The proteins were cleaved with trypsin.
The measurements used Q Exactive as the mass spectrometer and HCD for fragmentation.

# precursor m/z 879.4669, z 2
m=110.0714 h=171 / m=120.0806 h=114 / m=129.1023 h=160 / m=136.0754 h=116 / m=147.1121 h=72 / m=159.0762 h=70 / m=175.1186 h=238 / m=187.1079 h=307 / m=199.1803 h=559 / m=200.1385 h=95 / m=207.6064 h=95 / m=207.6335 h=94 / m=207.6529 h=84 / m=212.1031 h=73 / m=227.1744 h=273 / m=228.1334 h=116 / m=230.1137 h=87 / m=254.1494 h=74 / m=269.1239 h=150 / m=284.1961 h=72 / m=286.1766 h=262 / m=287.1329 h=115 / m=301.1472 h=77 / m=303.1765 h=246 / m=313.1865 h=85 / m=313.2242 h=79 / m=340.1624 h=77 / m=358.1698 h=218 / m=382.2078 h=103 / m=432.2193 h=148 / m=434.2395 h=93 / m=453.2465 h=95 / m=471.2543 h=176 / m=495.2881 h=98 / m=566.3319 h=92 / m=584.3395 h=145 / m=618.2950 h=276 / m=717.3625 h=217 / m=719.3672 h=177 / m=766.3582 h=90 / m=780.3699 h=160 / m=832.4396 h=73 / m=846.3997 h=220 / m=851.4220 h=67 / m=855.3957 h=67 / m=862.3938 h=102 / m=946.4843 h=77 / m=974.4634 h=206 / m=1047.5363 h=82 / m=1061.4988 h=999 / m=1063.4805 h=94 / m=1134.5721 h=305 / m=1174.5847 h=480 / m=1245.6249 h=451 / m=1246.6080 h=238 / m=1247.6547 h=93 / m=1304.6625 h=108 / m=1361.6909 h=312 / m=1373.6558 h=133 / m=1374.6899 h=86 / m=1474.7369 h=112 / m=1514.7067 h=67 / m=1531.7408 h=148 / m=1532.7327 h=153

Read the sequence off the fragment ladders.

The precursor m/z of 879.4669 at charge 2+ translates to a neutral mass of 1756.919 Da.

From a start of water plus a proton (19.018), the y ions read from the C-terminal end:
y1 175.1186: +156.1008 = R
y2 303.1765: +128.0579 = Q
y3 432.2193: +129.0428 = E
y4 618.2950: +186.0757 = W
y5 717.3625: +99.0675 = V
y6 846.3997: +129.0372 = E
y7 974.4634: +128.0637 = Q
y8 1061.4988: +87.0354 = S
y9 1174.5847: +113.0859 = L/I
y10 1245.6249: +71.0402 = A
y12 1474.7369: +229.1120 = a gap that fits Q + T (order open)
y13 1531.7408: +57.0039 = G
From the last y ion to the whole peptide (MH+): 226.19 = perhaps L/I + L/I

Starting from a proton (1.007), the b series reads from the N-terminus:
b2 227.1744: +226.1671 = perhaps L/I + L/I
b3 284.1961: +57.0217 = G
b? 584.3395: +300.1434 = a gap of unknown composition

So far the sequence reads <gap 226.1671>G<gap 229.1120>ALSQEVWEQR, with masses in place of the unread parts. L = Leu or Ile.

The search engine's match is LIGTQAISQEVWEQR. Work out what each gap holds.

Gap 226.1671 -> LI (226.168)
Gap 229.1120 -> TQ (229.106)
Total: 1756.911 Da calculated, 1756.919 Da from the precursor.

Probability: 99%
Peak annotations: GT internal 159.08, y_1 175.12, a_2 199.18, TQ-H2O internal 212.10, b_2 227.17, TQ internal 230.11, GTQ-H2O internal 269.12, b_3 284.20, GTQ internal 287.13, TQA internal 301.15, y_2 303.18, QAI internal 313.19, GTQA internal 358.17, y_3 432.22, b_5-H2O 495.29, b_6-H2O 566.33, b_6 584.34, y_4 618.30, y_5 717.36, y_6 846.40, y_7 974.46, y_8 1061.50, y_9 1174.58, y_10 1245.62, y_11 1373.66, y_12 1474.74, y_13-NH3 1514.71, y_13 1531.74, y_13 13C 1532.73